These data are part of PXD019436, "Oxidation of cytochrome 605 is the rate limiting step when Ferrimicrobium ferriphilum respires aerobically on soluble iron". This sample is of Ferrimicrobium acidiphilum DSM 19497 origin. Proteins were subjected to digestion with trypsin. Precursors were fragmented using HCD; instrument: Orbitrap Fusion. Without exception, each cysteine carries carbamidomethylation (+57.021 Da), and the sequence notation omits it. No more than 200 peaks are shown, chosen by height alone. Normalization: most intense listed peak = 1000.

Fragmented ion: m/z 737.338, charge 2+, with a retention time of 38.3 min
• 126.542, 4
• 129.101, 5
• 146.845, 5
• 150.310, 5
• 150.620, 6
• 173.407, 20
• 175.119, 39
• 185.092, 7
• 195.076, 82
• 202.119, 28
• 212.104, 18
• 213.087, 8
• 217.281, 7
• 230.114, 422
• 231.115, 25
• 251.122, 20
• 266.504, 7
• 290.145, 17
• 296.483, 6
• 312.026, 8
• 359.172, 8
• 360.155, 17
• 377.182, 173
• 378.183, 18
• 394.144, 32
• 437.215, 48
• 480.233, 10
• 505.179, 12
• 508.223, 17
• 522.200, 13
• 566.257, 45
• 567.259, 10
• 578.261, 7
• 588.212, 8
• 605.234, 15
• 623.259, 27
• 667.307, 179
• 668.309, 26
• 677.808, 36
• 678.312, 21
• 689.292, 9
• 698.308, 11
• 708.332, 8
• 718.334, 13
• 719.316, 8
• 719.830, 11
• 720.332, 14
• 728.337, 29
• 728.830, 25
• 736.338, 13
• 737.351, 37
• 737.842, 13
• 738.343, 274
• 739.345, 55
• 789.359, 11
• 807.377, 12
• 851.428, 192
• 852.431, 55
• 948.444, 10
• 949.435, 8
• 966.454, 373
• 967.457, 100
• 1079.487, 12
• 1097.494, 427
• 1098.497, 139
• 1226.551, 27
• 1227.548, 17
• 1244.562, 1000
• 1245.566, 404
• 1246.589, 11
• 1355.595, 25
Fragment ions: 175.12 y1 +R, 290.15 y2 +D, 437.22 y3 +F, 566.26 y4 +E, 667.31 y5 +T, 851.43 y7 +LA, 966.45 y8 +D, 1097.49 y9 +M, 1244.56 y10 +F, 230.11 b2 +TQ, 377.18 b3 +F, 508.22 b4 +M, 807.38 b7 +DLA, 720.33 y6-H2O, 948.44 y8-H2O, 949.44 y8-NH3, 1079.49 y9-H2O, 1226.55 y10-H2O, 1355.60 y11-NH3, 677.81 y11-H2O++, 212.10 b2-H2O, 213.09 b2-NH3, 359.17 b3-H2O, 360.16 b3-NH3, 605.23 b5-H2O, 789.36 b7-H2O, 202.12 a2, 728.34 p-H2O++, 394.14 internal FMD, 522.20 internal QFMD, 231.12 b2 iso1, 378.18 b3 iso1, 567.26 y4 iso1, 668.31 y5 iso1, 678.31 y11-H2O++ iso1, 852.43 y7 iso1, 967.46 y8 iso1, 1098.50 y9 iso1, 1227.55 y10-H2O iso1, 1245.57 y10 iso1
Peptide candidates:
1. TQFMDLATEFDR: 99%
Modified residues: none | Theoretical neutral mass: 1472.6606 Da | Explained intensity: 85% | Precursor neutral mass: 1472.661 Da | Residues the ladder does not order: T1-Q2, L6-A7